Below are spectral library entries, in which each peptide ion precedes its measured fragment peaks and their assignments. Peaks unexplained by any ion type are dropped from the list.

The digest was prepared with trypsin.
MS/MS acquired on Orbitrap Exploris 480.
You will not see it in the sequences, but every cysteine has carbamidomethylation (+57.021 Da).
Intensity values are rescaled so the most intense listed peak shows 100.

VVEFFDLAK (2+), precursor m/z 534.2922
120.08  100.0 "Imm-F" | 129.10  81.0 "y1-H2O" | 147.11  14.2 "y1" | 171.15  75.0 "a2" | 199.14  27.3 "b2"
201.12  11.8 "y2-NH3" | 218.15  13.0 "y2" | 410.17  14.3 "internal-FFD" | 446.26  14.3 "y4" | 539.21  11.5 "internal-EFFD"
593.33  18.0 "y5" | 740.40  25.1 "y6" | 851.43  12.3 "y7-H2O" | 869.44  50.3 "y7" | 968.50  14.1 "y8"
Confidence: 99%

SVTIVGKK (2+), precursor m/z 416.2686
129.10  23.3 "y1-H2O" | 130.09  4.1 "y1-NH3" | 147.11  7.3 "y1" | 159.11  71.3 "a2" | 186.12  8.7 "internal-GK"
187.11  17.4 "b2" | 187.14  10.4 "internal-TI-CO" | 215.14  7.8 "internal-TI" | 270.14  3.7 "b3-H2O" | 275.21  2.9 "y2"
285.19  6.1 "internal-VGK" | 288.16  5.1 "b3" | 314.21  2.1 "internal-VTI" | 332.23  14.3 "y3" | 383.23  2.1 "b4-H2O"
431.30  31.6 "y4" | 544.38  15.0 "y5" | 645.43  100.0 "y6"
Confidence: 99%

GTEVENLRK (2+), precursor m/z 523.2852
129.10  45.4 "y1-H2O" | 141.07  21.8 "b2-H2O" | 147.11  19.3 "y1" | 159.08  23.1 "b2" | 270.11  37.1 "b3-H2O"
288.12  19.9 "b3" | 435.24  24.7 "y7-H2O^2" | 514.28  15.9 "prec-H2O^2" | 530.34  27.8 "y4" | 642.36  17.9 "y5-NH3"
659.38  100.0 "y5" | 758.45  69.0 "y6" | 869.48  13.1 "y7-H2O" | 887.49  81.6 "y7"
Confidence: 99%

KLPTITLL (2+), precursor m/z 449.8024
132.10  81.0 "y1" | 181.10  11.6 "internal-PT-H2O" | 187.14  26.8 "internal-TI-CO" | 199.11  15.2 "internal-PT" | 215.14  18.2 "internal-TI"
242.19  6.7 "b2" | 245.19  31.5 "y2" | 294.18  27.1 "internal-LPT-H2O" | 312.19  25.9 "internal-LPT" | 413.24  50.0 "internal-PTIT"
422.28  6.0 "b4-H2O" | 440.29  28.2 "b4" | 525.38  15.9 "a5" | 526.32  20.6 "internal-PTITL" | 535.36  5.8 "b5-H2O"
536.34  9.1 "b5-NH3" | 553.37  31.8 "b5" | 626.42  29.3 "a6" | 636.41  100.0 "b6-H2O" | 654.42  57.8 "b6"
657.42  5.6 "y6" | 739.51  22.7 "a7" | 749.49  14.9 "b7-H2O" | 767.50  20.8 "b7"
Confidence: 99%

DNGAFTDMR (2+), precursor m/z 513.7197
120.08  44.4 "Imm-F" | 175.12  35.8 "y1" | 230.08  23.7 "b2" | 287.10  26.6 "b3" | 306.16  82.3 "y2"
341.11  8.3 "b4-NH3" | 421.19  8.8 "y3" | 522.23  35.3 "y4" | 669.30  100.0 "y5" | 740.34  23.2 "y6"
797.36  66.5 "y7"
Confidence: 99%

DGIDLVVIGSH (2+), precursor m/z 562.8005
110.07  16.7 "Imm-H" | 156.08  87.9 "y1" | 173.06  13.6 "b2" | 185.16  13.0 "internal-LV-CO" | 201.12  17.8 "internal-ID-CO"
213.16  15.4 "internal-LV" | 225.10  12.8 "y2-H2O" | 229.12  34.6 "internal-ID" | 243.11  35.3 "y2" | 258.15  20.6 "a3"
268.13  7.6 "b3-H2O" | 282.12  13.2 "y3-H2O" | 286.14  36.8 "b3" | 300.13  90.6 "y3" | 328.19  39.7 "internal-DLV"
383.16  11.8 "b4-H2O" | 395.20  12.1 "y4-H2O" | 401.17  63.5 "b4" | 413.21  100.0 "y4" | 427.25  26.8 "internal-DLVV"
486.26  14.6 "a5" | 494.27  9.5 "y5-H2O" | 512.28  96.5 "y5" | 514.25  17.8 "b5" | 611.35  69.5 "y6"
613.31  7.7 "b6" | 724.43  32.6 "y7" | 839.46  82.8 "y8"
Confidence: 99%